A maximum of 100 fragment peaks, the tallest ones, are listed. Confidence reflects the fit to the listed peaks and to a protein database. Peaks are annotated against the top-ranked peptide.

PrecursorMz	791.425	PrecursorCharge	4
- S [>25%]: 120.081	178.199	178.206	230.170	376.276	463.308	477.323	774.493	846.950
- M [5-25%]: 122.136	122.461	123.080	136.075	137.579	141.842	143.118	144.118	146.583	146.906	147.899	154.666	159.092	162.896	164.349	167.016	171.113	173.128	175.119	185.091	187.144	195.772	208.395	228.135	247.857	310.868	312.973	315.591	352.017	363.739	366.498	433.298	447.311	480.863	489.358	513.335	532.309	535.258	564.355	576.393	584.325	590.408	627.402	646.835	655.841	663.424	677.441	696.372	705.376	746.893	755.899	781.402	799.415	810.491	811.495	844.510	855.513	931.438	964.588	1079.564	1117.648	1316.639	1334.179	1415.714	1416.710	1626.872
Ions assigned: y1 = 376.276; y2 = 477.323; y3 = 590.408; y4 = 677.441; y5 = 774.493; b4 = 627.402; b6 = 855.513; b8^2+ = 532.309; b10^2+ = 655.841; b11^2+ = 705.376; b12^2+ = 755.899; b13^2+ = 799.415; b10-H2O^2+ = 646.835; b11-H2O^2+ = 696.372; b12-H2O^2+ = 746.893; b14-H2O^2+ = 846.950; cleaved tag = 230.170
Match: (+229.16)-GLQVVEHAC(+57.02)SVTSLMLGETM(+15.99)PSITK(+229.16) (prob. 0.55); or (+229.16)-GLQVVEHAC(+57.02)SVTSLM(+15.99)LGETMPSITK(+229.16) (prob. 0.45)
Protein: Methylmalonate-semialdehyde/malonate-semialdehyde dehydrogenase [acylating], mitochondrial (Aldh6a1, Q9EQ20); Species: Mus musculus; Precursor neutral mass: 3161.671 Da

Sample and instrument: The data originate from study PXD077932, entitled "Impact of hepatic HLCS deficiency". The sample under study is from Mus musculus. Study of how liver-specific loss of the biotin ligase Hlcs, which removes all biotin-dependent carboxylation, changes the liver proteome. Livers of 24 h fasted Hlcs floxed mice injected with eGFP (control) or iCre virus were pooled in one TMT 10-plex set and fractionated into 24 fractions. Digestion was done with trypsin. The instrument in this experiment was Orbitrap Fusion Lumos; ions were fragmented by HCD.